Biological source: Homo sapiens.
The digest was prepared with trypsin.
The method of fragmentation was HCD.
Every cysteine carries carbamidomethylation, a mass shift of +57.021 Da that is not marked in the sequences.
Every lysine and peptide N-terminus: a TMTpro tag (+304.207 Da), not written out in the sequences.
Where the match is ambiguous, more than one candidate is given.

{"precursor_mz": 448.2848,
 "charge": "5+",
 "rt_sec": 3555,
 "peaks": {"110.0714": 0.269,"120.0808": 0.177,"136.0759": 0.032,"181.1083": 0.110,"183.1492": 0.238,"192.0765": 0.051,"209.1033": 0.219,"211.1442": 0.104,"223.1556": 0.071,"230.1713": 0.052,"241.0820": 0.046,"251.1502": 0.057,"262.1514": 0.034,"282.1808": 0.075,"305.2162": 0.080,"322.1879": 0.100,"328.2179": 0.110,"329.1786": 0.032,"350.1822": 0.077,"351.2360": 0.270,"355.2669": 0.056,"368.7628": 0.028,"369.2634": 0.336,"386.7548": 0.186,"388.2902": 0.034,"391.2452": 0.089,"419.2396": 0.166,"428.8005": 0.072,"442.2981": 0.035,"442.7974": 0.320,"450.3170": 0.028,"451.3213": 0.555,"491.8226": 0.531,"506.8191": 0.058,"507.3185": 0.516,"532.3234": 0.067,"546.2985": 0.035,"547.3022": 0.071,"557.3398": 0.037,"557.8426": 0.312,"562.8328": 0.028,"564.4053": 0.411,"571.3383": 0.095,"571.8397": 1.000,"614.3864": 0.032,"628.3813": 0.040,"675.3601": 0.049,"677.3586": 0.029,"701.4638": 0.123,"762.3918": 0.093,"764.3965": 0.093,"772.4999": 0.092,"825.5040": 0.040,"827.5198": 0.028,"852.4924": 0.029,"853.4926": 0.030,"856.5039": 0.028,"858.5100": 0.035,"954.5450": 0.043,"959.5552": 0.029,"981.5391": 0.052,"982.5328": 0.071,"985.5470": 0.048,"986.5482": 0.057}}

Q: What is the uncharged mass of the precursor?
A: 2236.388 Da, which is the difference m/z − 1.00728 multiplied by 5.

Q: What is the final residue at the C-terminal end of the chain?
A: Lysine, i.e. K.

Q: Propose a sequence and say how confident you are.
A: KFEEIPIAHIK (secure, 99%)

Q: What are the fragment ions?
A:
110.0714  immonium H
120.0808  immonium F
181.1083  internal AH-CO
183.1492  internal IP-CO
209.1033  internal AH
211.1442  internal IP
223.1556  internal HI-CO
251.1502  internal HI
282.1808  internal PIA
305.2162  cleaved tag
322.1879  internal IAH
328.2179  y6(3+)
351.2360  y3(2+)
369.2634  b1(2+)
386.7548  y4(2+)
419.2396  internal PIAH
442.7974  b2(2+)
451.3213  y1
491.8226  y6(2+)
507.3185  b3(2+)
532.3234  internal PIAHI
562.8328  b4-H2O(2+)
564.4053  y2
571.8397  b4(2+)
628.3813  b5(2+)
701.4638  y3
772.4999  y4

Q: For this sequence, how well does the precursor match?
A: The mass error is +5.0 ppm, as the calculated m/z is 448.2826.

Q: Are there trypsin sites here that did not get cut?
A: 1 left uncut: after K1.